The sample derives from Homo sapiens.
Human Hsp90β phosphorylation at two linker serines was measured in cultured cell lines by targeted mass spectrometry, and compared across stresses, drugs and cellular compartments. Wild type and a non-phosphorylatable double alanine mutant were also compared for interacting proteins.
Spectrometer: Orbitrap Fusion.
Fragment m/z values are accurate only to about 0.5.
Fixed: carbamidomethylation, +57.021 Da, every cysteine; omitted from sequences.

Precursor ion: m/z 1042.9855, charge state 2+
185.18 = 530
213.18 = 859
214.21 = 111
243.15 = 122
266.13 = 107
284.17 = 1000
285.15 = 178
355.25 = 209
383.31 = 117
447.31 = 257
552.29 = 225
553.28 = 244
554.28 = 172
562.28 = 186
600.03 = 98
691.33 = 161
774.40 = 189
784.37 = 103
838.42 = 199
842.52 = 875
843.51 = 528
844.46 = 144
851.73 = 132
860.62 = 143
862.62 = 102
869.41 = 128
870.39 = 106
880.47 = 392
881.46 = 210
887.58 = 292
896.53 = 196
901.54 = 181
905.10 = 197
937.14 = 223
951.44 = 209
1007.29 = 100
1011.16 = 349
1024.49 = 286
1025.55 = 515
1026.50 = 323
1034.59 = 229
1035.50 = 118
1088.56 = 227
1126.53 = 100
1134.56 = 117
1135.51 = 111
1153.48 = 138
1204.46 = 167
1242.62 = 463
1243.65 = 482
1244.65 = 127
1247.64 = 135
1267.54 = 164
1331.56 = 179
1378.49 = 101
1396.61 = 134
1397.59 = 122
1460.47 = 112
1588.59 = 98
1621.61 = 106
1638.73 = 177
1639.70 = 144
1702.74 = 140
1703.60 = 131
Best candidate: VLAVNQENEHLM[Oxidation]EDYEK[Label:13C(6)15N(2)]
How sure: 99%
Modified residues: oxidation on M12 and a heavy SILAC label on K17
Measured neutral mass: 2083.956 Da
Interpreted peaks:
- 284.17: y2 or b3
- 213.18: b2
- 185.18: a2
- 447.31: y3
- 1088.56: y8
- 937.14: y15 2+
- 951.44: y7
- 355.25: a4
- 838.42: y6
- 562.28: y4
- 901.54: y14 2+ or b15 2+
- 1331.56: y10
- 1638.73: b14
- 691.33: y5
- 1639.70: b14 M+1
- 1702.74: y13
- 1247.64: b11
- 1703.60: y13 M+1
- 1134.56: b10
- 383.31: b4
- 266.13: y2-H2O or b3-H2O
- 1588.59: y12